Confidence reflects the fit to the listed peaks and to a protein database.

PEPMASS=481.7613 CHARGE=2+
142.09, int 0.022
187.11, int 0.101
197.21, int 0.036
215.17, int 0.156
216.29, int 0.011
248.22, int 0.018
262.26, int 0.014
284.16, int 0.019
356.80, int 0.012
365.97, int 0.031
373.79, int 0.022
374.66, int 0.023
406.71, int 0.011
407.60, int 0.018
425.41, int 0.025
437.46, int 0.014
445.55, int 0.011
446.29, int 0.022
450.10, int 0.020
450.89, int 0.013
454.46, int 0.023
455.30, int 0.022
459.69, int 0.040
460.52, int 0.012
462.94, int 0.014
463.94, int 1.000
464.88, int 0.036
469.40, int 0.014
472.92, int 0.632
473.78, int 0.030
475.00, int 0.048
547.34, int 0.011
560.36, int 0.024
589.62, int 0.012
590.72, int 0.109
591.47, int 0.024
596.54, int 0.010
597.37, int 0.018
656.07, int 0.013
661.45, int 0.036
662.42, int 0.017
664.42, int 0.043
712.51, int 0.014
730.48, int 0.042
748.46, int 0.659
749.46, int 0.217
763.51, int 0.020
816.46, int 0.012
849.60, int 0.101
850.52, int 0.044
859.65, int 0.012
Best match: ITSTNAIDK [very strong, 99%]
Chemical formula: C40H71N11O16 | Matched intensity: 54% | Bond coverage: 4 of 8 | Neutral mass: 961.508 Da | Order taken from the database: T4-N5, A6-K9
Fragment annotation:
187.11 a2
197.21 b2-H2O
215.17 b2
374.66 y7(2+)
425.41 y8(2+)
446.29 y4
472.92 prec-H2O(2+)
661.45 y6
662.42 y6+i
730.48 y7-H2O
748.46 y7
749.46 y7+i
849.60 y8
850.52 y8+i

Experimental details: Species listed for the study: Bathymodiolus thermophilus and Bathymodiolus azoricus. The peptides result from digestion with trypsin. Low-resolution MS/MS; allow 0.5 m/z on fragment masses.